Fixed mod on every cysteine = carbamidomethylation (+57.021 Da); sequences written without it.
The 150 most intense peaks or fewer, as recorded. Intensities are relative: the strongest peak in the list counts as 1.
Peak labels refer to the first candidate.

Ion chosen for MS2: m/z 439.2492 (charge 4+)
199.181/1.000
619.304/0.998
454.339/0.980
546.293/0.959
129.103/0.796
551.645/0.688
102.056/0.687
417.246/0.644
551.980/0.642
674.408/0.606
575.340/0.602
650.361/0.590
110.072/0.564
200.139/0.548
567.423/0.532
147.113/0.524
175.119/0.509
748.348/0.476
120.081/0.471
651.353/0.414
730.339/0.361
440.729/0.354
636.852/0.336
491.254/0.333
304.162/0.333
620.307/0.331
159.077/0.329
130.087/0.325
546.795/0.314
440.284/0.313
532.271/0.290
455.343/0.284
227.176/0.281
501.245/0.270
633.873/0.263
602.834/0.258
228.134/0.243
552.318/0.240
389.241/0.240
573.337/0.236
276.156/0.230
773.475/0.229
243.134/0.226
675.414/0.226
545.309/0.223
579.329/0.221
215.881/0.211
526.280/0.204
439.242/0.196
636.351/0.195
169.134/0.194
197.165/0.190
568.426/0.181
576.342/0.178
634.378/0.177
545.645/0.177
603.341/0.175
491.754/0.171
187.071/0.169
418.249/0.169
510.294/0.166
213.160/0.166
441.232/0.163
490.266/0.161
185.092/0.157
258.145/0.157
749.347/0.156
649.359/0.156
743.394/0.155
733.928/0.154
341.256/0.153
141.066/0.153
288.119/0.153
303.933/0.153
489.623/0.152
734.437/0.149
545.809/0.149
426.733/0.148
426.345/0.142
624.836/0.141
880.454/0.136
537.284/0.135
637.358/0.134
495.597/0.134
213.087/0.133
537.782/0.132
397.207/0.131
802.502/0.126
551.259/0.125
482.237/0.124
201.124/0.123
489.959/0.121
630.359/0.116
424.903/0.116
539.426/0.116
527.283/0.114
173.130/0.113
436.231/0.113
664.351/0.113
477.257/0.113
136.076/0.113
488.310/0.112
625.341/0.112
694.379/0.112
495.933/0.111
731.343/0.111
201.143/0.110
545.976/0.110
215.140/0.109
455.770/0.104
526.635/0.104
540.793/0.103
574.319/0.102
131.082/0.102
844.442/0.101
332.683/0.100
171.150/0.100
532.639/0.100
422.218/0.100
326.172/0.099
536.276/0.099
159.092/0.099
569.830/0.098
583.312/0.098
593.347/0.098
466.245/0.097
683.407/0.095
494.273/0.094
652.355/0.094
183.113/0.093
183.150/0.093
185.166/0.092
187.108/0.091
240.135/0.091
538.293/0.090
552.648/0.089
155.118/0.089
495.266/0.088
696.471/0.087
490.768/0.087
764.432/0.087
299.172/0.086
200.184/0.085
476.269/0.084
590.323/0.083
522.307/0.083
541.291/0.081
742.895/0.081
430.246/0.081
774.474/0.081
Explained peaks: 147.11: y1 +K, 276.16: y2 +E, 389.24: y3 +L, 488.31: y4 +V, 575.34: y5 +S, 674.41: y6 +V, 773.48: y7 +V, 455.77: y8 2+ +H, 569.83: y10 2+ +VE, 633.87: y11 2+ +K, 683.41: y12 2+ +V, 733.93: y13 2+ +T, 489.62: y13 3+, 532.64: y14 3+ +E, 551.65: y15 3+ +G, 159.08: b2 +TG, 288.12: b3 +E, 844.44: b8, 491.25: b9 2+ +H, 540.79: b10 2+ +V, 590.32: b11 2+ +V, 129.10: y1-H2O, 130.09: y1-NH3, 258.15: y2-H2O, 141.07: b2-H2O, 532.27: b10-NH3 2+, 624.84: b12-H2O 2+, 131.08: a2, 494.27: int(KVEH), 102.06: imm E, 110.07: imm H, 489.96: y13 3+ iso1, 491.75: b9 2+ iso1, 541.29: b10 2+ iso1, 551.98: y15 3+ iso1, 552.32: y15 3+ iso2, 552.65: y15 3+ iso3, 576.34: y5 iso1, 625.34: b12-H2O 2+ iso1, 634.38: y11 2+ iso1, 675.41: y6 iso1, 774.47: y7 iso1
Interpretation: TGETVKVEHVVSVLEK
Probability correct: 99%
Next best: nothing close
Modifications: none | Chemical formula: C77H132N20O26 | Theoretical neutral mass: 1752.9622 Da | Precursor error: +3.1 ppm | Matched intensity: 32% | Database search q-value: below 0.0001 | Taxon: Mus musculus | Residues the ladder does not order: V7-E8

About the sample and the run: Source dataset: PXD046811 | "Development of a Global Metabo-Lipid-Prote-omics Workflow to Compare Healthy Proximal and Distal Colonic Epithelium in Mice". The sample was obtained from Mus musculus. Sample details: genotype: wild type; health: healthy. Proteins were digested with trypsin. Instrument and fragmentation method: Q Exactive HF-X, HCD.